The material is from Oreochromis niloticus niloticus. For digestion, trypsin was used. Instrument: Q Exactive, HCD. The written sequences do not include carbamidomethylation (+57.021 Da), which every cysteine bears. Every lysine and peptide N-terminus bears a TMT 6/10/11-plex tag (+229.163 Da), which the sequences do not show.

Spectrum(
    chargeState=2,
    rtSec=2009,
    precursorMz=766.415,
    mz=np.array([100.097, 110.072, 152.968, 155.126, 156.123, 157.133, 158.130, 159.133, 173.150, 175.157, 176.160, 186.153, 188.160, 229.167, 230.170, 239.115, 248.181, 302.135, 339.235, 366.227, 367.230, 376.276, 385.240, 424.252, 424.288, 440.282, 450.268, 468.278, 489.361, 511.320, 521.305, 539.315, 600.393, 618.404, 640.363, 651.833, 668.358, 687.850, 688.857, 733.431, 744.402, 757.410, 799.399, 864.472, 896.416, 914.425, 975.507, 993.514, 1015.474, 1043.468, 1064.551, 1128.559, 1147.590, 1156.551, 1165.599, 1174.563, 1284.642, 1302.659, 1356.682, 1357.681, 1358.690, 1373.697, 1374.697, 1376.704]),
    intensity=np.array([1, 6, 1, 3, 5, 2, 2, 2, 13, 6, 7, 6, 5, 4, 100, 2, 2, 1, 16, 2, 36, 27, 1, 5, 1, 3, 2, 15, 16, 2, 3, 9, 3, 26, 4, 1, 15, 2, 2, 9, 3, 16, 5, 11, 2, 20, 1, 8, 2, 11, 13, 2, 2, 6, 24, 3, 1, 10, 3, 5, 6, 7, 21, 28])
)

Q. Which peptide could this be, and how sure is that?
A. {"HTAEMDELK": "secure, 99%"}

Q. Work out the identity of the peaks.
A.
m/z 376.28: y1+
m/z 489.36: y2+
m/z 618.40: y3+
m/z 733.43: y4+
m/z 864.47: y5+
m/z 993.51: y6+
m/z 1064.55: y7+
m/z 1165.60: y8+
m/z 367.23: b1+
m/z 468.28: b2+
m/z 539.32: b3+
m/z 668.36: b4+
m/z 799.40: b5+
m/z 914.43: b6+
m/z 1043.47: b7+
m/z 1156.55: b8+
m/z 600.39: y3-H2O+
m/z 975.51: y6-H2O+
m/z 1147.59: y8-H2O+
m/z 450.27: b2-H2O+
m/z 521.31: b3-H2O+
m/z 896.42: b6-H2O+
m/z 339.24: a1+
m/z 440.28: a2+
m/z 511.32: a3+
m/z 640.36: a4+
m/z 1015.47: a7+
m/z 1128.56: a8+
m/z 757.41: prec-H2O++
m/z 302.14: internal TAE
m/z 110.07: imm H
m/z 230.17: cleaved tag

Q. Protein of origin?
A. Apolipoprotein A-Ib (LOC100708634, I3KIR4), residues 150 to 158; number of other genes with the same peptide: 1.